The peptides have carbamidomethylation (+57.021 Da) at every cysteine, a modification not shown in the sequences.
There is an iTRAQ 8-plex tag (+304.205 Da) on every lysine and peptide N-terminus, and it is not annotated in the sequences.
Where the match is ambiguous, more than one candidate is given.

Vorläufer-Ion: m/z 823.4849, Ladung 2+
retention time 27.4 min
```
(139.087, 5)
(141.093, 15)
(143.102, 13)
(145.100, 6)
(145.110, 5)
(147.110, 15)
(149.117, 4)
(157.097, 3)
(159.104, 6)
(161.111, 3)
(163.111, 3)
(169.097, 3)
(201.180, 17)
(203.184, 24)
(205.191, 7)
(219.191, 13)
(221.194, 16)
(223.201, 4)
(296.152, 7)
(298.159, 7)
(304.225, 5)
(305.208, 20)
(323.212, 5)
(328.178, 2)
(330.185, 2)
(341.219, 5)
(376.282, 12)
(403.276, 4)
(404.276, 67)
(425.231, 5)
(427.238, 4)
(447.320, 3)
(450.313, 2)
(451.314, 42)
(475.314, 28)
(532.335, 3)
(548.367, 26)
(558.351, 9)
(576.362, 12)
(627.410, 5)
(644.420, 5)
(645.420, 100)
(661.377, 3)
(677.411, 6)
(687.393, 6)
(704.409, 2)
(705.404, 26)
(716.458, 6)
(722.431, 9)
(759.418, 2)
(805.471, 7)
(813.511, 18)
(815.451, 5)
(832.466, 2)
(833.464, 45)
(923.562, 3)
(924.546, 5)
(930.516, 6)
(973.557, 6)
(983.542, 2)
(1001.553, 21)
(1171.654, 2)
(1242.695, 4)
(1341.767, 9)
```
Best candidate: VATEQPAPPK - almost certain
Mods: only the fixed ones | Elemental formula: C60[13C]14H124N18[15N]2O21 | Theoretical neutral mass: 1644.9660 Da | Cleavages seen: 9 of 9 | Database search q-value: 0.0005 | Neutral mass: 1644.955 Da | Peptide ends: one end was not made by the enzyme | Residues the ladder does not order: none
Fragment matches: PA internal 169.10, a1 376.28, b1 404.28, a2 447.32, y1 451.31, b2 475.31, y2 548.37, b3-H2O 558.35, b3 576.36, y3-H2O 627.41, y3 645.42, a4 677.41, b4-H2O 687.39, b4 705.40, y4 716.46, a5 805.47, y5 813.51, b5-H2O 815.45, b5 833.46, y6-NH3 924.55, b6 930.52, a7 973.56, b7-H2O 983.54, b7 1001.55, y8 1171.65, y9 1242.70

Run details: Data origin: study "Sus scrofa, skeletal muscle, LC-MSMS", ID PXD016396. Organism of origin: Sus scrofa domesticus. Experimental condition: run type: fraction series; strain: Duroc x Landrace x Large White crossbred; material: longissimus dorsi skeletal muscle; multiplexed diets: control (1.31% lysine), lysine deficiency (0.83% lysine), lysine rescue, pooled reference; fraction: 10. Protease used: trypsin. These are HCD spectra acquired on Orbitrap Fusion.